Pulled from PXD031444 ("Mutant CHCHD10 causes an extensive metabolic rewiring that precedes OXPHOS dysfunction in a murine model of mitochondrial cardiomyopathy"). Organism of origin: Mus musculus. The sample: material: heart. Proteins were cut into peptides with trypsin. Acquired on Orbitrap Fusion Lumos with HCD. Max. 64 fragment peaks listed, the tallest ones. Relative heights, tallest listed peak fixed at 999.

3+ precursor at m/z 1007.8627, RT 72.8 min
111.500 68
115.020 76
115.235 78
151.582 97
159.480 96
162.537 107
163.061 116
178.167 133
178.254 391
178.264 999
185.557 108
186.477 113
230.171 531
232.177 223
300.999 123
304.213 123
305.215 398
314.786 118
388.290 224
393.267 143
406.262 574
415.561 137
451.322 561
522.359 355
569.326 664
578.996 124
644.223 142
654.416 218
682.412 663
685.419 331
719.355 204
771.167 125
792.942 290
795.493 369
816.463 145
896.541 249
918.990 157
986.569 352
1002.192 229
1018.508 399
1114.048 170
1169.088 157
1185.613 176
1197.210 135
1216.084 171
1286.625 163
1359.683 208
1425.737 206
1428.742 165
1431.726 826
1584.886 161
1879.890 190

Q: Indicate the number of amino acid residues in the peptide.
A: Residue count: 20.

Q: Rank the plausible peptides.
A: [TMTpro]-TYILTC[Carbamidomethyl]EHDVLRDDGIMYAK[TMTpro]
Probability correct: 99%

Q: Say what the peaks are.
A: [(451.322, "y1+"), (522.359, "y2+"), (685.419, "y3+"), (816.463, "y4+"), (986.569, "y6+"), (1584.886, "y11+"), (792.942, "y11++"), (918.990, "y13++"), (1114.048, "y16++"), (406.262, "b1+"), (569.326, "b2+"), (682.412, "b3+"), (795.493, "b4+"), (896.541, "b5+"), (1185.613, "b7+"), (719.355, "b9++"), (1018.508, "b14++"), (1169.088, "b17++"), (654.416, "a3+"), (1002.192, "precursor-NH3+++"), (305.215, "cleaved tag")]